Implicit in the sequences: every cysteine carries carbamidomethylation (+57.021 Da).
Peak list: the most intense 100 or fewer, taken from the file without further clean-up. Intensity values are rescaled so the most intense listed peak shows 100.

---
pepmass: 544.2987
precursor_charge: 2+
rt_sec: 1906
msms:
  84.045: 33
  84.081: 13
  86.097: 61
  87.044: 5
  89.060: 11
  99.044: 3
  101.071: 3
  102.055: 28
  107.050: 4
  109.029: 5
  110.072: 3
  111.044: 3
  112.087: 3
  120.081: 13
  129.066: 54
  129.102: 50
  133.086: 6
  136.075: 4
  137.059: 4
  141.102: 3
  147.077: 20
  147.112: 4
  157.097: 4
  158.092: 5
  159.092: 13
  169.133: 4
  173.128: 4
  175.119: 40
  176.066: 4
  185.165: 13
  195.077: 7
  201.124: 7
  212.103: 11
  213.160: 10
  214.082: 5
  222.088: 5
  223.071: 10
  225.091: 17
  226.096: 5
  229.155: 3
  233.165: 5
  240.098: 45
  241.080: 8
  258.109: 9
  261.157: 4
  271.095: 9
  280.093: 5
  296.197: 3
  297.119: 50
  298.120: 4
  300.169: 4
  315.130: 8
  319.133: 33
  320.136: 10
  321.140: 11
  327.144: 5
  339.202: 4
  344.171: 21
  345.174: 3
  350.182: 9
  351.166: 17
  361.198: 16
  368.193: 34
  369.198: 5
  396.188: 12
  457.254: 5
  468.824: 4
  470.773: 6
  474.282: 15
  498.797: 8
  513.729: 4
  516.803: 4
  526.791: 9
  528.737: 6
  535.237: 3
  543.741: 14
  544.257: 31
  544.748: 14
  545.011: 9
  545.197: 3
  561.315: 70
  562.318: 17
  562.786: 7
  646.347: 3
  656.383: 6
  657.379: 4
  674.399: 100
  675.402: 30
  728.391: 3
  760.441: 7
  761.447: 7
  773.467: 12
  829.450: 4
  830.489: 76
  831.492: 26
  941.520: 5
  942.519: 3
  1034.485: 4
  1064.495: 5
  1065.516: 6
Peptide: EQGVLSLWR
Match confidence: 0.99
Modifications: none
Elemental formula: C49H78N14O14
Error: +0.6 ppm
Explained intensity: 60%
Backbone bonds with an ion: 7 of 8
Protein: ADP/ATP translocase (PF3D7_1037300, Q8IJ34)
Order taken from the database: E1-Q2
Fragment annotation: 175.119 -> y1+ +R, 361.198 -> y2+ +W, 474.282 -> y3+ +L, 561.315 -> y4+ +S, 674.399 -> y5+ +L, 773.467 -> y6+ +V, 830.489 -> y7+ +G, 258.109 -> b2+ +EQ, 315.130 -> b3+ +G, 158.092 -> y1-NH3+, 344.171 -> y2-NH3+, 457.254 -> y3-NH3+, 656.383 -> y5-H2O+, 941.520 -> y8-NH3+, 470.773 -> y8-H2O++, 240.098 -> b2-H2O+, 241.080 -> b2-NH3+, 297.119 -> b3-H2O+, 396.188 -> b4-H2O+, 102.055 -> a1+, 129.102 -> internal GV-CO, 157.097 -> internal GV, 173.128 -> internal LS-CO, 185.165 -> internal VL-CO, 201.124 -> internal LS, 213.160 -> internal VL, 300.169 -> internal LW, 84.045 -> imm. E-H2O, 86.097 -> imm. L/I, 101.071 -> imm. Q, 112.087 -> imm. R-NH3, 159.092 -> imm. W, 298.120 -> b3-H2O+ isotope, 345.174 -> y2-NH3+ isotope, 562.318 -> y4+ isotope, 675.402 -> y5+ isotope, 831.492 -> y7+ isotope, 942.519 -> y8-NH3+ isotope

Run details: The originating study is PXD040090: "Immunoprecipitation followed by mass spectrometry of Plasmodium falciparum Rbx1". This one is from Plasmodium falciparum 3D7. Parasite lysates (NP-40) immunoprecipitated with Myc-Trap beads; eluates stacked on SDS-PAGE, in-gel trypsin digestion; LC-MS/MS on Q Exactive HF with HCD fragmentation. Conditions of this sample: genotype: episomal PfRbx1-myc expression; treatment: Myc-Trap immunoprecipitation; extract: anti-Myc immunoprecipitate eluate. The peptides result from digestion with trypsin. The instrument in this experiment was Q Exactive HF; ions were fragmented by HCD.